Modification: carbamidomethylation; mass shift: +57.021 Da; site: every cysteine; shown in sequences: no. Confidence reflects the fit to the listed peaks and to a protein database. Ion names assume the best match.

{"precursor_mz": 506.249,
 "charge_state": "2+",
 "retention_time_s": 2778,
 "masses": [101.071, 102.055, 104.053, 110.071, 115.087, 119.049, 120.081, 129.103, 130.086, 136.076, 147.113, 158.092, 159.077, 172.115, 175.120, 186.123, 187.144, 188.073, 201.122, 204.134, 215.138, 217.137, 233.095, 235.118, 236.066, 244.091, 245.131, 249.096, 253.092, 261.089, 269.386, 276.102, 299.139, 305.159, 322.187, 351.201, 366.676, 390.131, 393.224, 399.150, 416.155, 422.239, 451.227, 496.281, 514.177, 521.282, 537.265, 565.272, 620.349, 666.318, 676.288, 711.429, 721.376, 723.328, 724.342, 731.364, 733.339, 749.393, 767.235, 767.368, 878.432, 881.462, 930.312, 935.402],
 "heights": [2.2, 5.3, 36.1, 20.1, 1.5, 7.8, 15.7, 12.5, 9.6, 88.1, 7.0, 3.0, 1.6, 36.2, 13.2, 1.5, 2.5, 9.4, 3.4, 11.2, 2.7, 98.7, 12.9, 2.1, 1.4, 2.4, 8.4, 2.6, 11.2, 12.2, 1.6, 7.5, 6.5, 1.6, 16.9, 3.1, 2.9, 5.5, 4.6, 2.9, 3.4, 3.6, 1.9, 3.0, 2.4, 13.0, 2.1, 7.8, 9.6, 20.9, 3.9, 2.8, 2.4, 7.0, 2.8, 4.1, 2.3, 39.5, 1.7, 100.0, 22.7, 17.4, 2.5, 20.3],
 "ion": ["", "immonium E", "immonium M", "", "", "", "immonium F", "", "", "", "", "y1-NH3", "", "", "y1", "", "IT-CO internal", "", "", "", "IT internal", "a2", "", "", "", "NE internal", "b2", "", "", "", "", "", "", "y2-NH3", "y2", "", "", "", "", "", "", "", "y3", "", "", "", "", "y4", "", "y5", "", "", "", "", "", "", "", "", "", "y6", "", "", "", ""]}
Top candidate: MITTNEFR (0.99)
Modified residues: none | Molecular formula: C43H70N12O14S | Share of listed intensity explained: 43% | Bonds covered: 6 of 7 | Protein match: Male fertility factor kl5 (kl-5, Q5LJN5) | Protein's organism: Drosophila melanogaster | Precursor neutral mass: 1010.483 Da
Likely interfering peptide: MEEVQFAR (2+, m/z 505.24): b2 at 261.089, b3 at 390.131, y3 at 393.224, y4 at 521.282, y5 at 620.349, y6 at 749.393, y7 at 878.432

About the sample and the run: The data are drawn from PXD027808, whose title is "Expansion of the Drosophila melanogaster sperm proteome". The sample under study is from Drosophila melanogaster. Proteins were proteolysed with trypsin. Spectrometer: Q Exactive.